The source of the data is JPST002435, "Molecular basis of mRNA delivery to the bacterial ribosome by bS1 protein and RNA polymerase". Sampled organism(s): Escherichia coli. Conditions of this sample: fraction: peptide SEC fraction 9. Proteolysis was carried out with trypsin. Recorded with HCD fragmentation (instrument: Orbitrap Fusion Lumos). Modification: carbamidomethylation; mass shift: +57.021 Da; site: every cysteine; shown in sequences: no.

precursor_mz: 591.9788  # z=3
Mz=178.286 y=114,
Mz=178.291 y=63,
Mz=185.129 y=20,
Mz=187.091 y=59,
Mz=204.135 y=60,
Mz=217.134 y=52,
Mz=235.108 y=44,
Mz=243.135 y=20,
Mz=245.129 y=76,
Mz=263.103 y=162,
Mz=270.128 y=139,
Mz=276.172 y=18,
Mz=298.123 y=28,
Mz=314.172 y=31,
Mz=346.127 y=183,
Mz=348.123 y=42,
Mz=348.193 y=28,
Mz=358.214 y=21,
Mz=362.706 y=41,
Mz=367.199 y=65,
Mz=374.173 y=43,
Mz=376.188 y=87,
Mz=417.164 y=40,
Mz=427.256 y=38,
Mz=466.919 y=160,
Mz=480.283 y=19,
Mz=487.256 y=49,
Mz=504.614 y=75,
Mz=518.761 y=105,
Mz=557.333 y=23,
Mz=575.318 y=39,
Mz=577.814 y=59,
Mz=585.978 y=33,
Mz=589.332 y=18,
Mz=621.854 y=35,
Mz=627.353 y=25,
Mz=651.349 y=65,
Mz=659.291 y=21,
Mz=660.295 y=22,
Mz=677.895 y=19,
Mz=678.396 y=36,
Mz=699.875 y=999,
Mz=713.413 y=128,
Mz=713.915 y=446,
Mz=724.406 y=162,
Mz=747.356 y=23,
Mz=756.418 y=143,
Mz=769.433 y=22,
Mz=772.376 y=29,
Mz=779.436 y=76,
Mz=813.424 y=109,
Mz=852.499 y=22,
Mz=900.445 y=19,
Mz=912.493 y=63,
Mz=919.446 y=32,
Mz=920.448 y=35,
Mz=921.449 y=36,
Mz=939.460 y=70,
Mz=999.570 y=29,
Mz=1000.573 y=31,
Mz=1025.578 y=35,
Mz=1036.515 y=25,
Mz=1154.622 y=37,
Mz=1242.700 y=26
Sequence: FDIPFELVSHE[Methyl]GLTR (80%)
Measured neutral mass: 1772.915 Da
Fragment annotation: 235.108 a2+, 263.103 b2+, 314.172 E[Methyl]GL internal, 348.193 a3+, 358.214 IPF internal, 374.173 PFE internal, 376.188 b3+, 466.919 y12+++, 487.256 IPFE internal, 504.614 y13+++, 577.814 y10++, 585.978 prec-H2O+++, 589.332 y5+, 651.349 y11++, 699.875 y12++, 756.418 y13++, 813.424 y7+, 912.493 y8+, 1025.578 y9+, 1154.622 y10+